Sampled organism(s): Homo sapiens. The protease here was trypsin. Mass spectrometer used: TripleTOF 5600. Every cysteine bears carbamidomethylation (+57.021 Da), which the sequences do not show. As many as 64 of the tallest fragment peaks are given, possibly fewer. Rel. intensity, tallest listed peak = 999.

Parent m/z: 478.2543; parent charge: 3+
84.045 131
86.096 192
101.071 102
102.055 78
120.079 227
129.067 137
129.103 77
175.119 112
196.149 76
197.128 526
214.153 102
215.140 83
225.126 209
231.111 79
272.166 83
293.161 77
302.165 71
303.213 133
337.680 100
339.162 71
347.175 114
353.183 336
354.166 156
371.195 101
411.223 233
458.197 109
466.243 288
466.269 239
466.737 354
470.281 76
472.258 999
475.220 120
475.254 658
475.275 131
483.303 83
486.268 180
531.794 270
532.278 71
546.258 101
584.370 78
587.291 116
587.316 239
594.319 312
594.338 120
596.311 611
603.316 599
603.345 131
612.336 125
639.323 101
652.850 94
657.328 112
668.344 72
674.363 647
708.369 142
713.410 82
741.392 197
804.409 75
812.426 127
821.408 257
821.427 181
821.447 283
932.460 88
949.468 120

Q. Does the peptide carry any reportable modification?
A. No reportable modification.

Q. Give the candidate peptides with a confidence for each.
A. QIEIQFAQGDRK 0.99

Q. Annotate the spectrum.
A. 84.045 is immonium E-H2O, 86.096 is immonium L/I, 101.071 is a1, 102.055 is immonium E, 120.079 is immonium F, 129.103 is y1-H2O, 214.153 is a2, 225.126 is b2-NH3, 293.161 is y5-H2O²⁺, 302.165 is y5²⁺, 303.213 is y2, 337.680 is y6²⁺, 353.183 is b3-H2O, 354.166 is b3-NH3, 371.195 is b3, 411.223 is y7²⁺, 466.243 is y8-H2O²⁺, 466.269 is b4-H2O, 466.737 is y8-NH3²⁺, 472.258 is prec-H2O³⁺, 475.254 is y4, 531.794 is y9²⁺, 594.319 is b5-H2O, 596.311 is y10²⁺, 603.316 is y5, 612.336 is b5, 652.850 is y11²⁺, 657.328 is y6-NH3, 674.363 is y6, 741.392 is b6-H2O, 804.409 is y7-NH3, 812.426 is b7-H2O, 821.427 is y7, 932.460 is y8-NH3, 949.468 is y8